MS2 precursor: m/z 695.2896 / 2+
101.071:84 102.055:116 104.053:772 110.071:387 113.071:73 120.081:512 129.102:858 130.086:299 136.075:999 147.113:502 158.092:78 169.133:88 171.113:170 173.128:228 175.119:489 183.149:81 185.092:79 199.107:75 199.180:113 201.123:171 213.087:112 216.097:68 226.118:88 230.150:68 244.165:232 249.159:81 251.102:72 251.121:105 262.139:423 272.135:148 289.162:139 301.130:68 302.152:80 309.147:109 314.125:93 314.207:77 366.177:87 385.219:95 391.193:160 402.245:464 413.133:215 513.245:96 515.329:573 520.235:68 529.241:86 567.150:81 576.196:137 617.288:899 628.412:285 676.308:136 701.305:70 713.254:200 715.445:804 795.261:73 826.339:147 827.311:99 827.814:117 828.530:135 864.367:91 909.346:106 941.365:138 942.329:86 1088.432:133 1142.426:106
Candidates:
1. LGMFDLHYC(triox)DK | 90%
Mods: trioxidation on C9; Calculated mass: 1388.5741 Da; Mass error: -6.8 ppm; Explained intensity: 46%; Species: Bos taurus; Residues the ladder does not order: L1-G2
Peak identities: 104.053 (imm(M)); 110.071 (imm(H)); 120.081 (imm(F)); 129.102 (y1-H2O); 130.086 (y1-NH3); 136.075 (imm(Y)); 147.113 (y1); 171.113 (b2); 262.139 (y2); 302.152 (b3); 366.177 (int DLH); 413.133 (y3); 513.245 (int FDLH); 529.241 (int DLHY); 567.150 (int HYC(triox)D); 576.196 (y4); 713.254 (y5); 826.339 (y6); 941.365 (y7); 1088.432 (y8)

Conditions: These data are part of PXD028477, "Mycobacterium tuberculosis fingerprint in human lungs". The study's record names Homo sapiens and Mycobacterium tuberculosis H37Rv. Sample conditions: material: exhaled breath condensate; extract: total protein, trypsin digest. The digestion used trypsin. Instrument of acquisition: Q Exactive HF-X.